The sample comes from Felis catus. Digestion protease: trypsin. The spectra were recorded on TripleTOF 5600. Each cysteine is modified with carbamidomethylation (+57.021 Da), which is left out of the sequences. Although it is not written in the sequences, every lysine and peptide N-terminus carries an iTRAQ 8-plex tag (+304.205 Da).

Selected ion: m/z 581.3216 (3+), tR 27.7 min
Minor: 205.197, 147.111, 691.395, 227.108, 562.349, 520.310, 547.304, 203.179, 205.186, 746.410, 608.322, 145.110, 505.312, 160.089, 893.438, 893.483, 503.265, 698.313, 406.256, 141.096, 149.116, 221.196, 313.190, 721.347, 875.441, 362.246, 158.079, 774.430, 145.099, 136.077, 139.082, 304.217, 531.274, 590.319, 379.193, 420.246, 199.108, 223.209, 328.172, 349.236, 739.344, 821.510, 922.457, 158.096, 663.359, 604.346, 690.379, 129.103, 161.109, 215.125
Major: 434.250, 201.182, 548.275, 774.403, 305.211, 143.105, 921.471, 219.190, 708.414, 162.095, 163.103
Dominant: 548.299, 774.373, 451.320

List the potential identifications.
#1 ENPEFLQEK (0.99)

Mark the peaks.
[(451.320, "y1"), (708.414, "y3"), (821.510, "y4"), (434.250, "b1"), (548.299, "b2"), (774.403, "b4"), (921.471, "b5"), (562.349, "y2-H2O"), (691.395, "y3-NH3"), (531.274, "b2-NH3"), (406.256, "a1"), (520.310, "a2"), (305.211, "cleaved tag")]

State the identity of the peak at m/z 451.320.
m/z 451.320: y1, the last residue (K), charge 1+.

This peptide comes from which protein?
Pitrilysin metalloproteinase 1 (PITRM1, A0ABI7Z466), residues 478 to 486.

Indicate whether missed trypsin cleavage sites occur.
No.